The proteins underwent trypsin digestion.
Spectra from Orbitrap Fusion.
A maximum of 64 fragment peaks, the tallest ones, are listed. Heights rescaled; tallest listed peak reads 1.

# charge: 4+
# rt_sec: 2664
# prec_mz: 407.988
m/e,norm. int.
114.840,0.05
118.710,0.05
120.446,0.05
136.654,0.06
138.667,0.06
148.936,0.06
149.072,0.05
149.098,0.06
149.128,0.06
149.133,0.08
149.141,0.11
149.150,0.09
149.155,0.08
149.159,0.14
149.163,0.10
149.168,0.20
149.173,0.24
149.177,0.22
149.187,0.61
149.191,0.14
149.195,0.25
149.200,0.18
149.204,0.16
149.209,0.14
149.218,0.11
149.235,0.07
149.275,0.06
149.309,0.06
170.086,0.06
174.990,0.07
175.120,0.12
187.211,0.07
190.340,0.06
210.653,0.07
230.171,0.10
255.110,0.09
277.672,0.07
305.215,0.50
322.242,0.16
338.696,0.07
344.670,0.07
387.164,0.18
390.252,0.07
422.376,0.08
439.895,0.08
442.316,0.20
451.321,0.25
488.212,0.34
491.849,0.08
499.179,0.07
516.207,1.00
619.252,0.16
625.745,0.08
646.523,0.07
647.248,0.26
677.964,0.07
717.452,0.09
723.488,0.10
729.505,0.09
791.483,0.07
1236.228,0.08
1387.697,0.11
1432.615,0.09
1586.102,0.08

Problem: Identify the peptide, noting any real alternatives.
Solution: DRDEMVK[+304.2071]K[+304.2071]
Posterior probability: 99%

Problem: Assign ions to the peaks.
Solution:
- b2-17, 255.110
- whole tag, 305.215
- b3, 387.164
- y2(2+), 442.316
- y1, 451.321
- a4, 488.212
- y3(2+), 491.849
- b4-17, 499.179
- b4, 516.207
- a5, 619.252
- b5, 647.248